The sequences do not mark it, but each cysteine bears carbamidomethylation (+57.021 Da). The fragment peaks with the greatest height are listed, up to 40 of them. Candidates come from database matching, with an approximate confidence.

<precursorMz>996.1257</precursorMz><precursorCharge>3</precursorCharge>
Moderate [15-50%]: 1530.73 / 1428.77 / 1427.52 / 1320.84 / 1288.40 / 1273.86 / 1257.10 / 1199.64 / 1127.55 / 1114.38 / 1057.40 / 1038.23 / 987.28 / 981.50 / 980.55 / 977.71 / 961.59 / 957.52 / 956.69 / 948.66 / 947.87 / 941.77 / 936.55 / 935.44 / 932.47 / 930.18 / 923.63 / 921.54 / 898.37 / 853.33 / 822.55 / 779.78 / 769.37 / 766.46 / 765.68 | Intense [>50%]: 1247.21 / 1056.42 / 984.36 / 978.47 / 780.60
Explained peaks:
y6 769.37
y7 898.37
y9 1056.42
y10 1127.55
b13 1530.73
b13^2 765.68
b14^2 822.55
b22^2 1247.21
y21-18^2 1199.64
y22-18^2 1257.10
b16-18^2 921.54
y9 M+1 1057.40
Best hit: QVEVDGQQCMLEILDTAGTEQFTAM[Oxidation]R
Posterior probability: 60%
Could also be: none of these (40%)

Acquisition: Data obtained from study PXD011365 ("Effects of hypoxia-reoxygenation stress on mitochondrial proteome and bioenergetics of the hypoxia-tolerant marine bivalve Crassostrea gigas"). Biological source: Magallana gigas. The sample: material: gill mitochondria; extract: phosphoprotein-enriched mitochondrial proteins. Cleaved with trypsin. MS2 resolution: low (0.5 m/z tolerance).